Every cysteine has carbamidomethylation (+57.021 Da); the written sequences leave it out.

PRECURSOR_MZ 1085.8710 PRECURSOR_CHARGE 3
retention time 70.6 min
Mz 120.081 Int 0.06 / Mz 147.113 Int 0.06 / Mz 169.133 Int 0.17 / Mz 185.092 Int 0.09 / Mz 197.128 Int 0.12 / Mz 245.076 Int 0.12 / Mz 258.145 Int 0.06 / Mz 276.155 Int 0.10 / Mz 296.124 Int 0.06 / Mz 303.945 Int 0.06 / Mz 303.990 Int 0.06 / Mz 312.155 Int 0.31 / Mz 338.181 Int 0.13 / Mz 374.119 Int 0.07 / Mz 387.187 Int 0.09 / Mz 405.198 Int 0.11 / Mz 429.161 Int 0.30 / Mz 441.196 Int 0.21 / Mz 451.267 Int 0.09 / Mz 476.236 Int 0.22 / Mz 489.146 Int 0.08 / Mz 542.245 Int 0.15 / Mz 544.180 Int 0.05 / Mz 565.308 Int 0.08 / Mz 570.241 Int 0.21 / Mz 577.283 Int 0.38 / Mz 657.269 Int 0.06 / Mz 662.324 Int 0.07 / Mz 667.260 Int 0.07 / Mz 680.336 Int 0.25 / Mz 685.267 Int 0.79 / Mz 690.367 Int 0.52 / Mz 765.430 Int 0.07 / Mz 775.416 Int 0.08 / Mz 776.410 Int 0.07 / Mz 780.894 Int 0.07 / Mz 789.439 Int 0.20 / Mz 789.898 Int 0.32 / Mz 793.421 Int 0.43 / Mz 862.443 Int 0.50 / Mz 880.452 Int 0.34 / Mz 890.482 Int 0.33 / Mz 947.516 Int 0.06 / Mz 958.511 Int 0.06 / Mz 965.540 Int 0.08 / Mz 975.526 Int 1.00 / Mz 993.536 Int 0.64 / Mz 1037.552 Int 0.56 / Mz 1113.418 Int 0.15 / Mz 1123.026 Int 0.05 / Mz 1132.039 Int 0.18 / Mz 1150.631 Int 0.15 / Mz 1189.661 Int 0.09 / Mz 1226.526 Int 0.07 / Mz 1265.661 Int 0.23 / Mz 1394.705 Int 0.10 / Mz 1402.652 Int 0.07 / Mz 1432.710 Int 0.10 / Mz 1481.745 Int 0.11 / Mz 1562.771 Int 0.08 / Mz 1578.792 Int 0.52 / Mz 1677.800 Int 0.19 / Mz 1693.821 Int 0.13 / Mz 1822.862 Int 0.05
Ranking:
- ISHLNDLSIPVDEEDPSEDIFTVLTAEEK	0.99
Molecular formula: C142H223N33O54
Calculated mass: 3254.5718 Da
Precursor mass error: +5.9 ppm
Matched intensity: 92%
Bond coverage: 24 of 28
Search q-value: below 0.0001
Protein: Pseudouridylate synthase 7 homolog (PUS7, Q96PZ0)
Protein positions: 148-176
Organism: Homo sapiens
Peak annotations: 975.526 (b9-H2O) | 685.267 (PVDEED internal) | 993.536 (b9) | 1037.552 (y9) | 690.367 (y6) | 1578.792 (y14) | 862.443 (b8-H2O) | 793.421 (b7) | 577.283 (y5) | 880.452 (b8) | 890.482 (y8) | 789.898 (y14++) | 312.155 (PVD internal) | 429.161 (EDPS internal) | 680.336 (b6) | 1265.661 (y11) | 476.236 (y4) | 570.241 (PVDEE internal) | 441.196 (PVDE internal) | 789.439 (y7) | 1677.800 (b15) | 1132.039 (y20++) | 169.133 (PV-CO internal) | 1150.631 (y10) | 542.245 (PSEDI internal) | 1693.821 (y15) | 338.181 (b3) | 245.076 (DE internal) | 197.128 (PV internal) | 1481.745 (y13) | 405.198 (y3) | 276.155 (y2) | 1394.705 (y12) | 1189.661 (b11) | 185.092 (PS internal) | 451.267 (b4) | 387.187 (y3-H2O) | 489.146 (DEED internal) | 965.540 (a9) | 775.416 (b7-H2O) | 1562.771 (b14) | 565.308 (b5) | 662.324 (b6-H2O) | 765.430 (a7) | 374.119 (DEE internal) | 780.894 (y14-H2O++) | 147.113 (y1) | 258.145 (y2-H2O) | 120.081 (imm F) | 1123.026 (y20-H2O++) | 1822.862 (y16)

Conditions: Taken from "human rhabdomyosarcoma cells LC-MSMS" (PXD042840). The sample derives from Homo sapiens. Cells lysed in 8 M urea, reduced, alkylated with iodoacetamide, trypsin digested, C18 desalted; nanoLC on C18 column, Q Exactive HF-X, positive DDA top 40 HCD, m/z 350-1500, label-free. Recorded for this sample: strain: RD cell line; EV-A71 strain H; material: cells; medium: DMEM with 2% FBS; treatment: EV-A71 infection + vehicle (PBS); dose: MOI 0.01; time: 24 h. Digested with trypsin. Precursors were fragmented using HCD.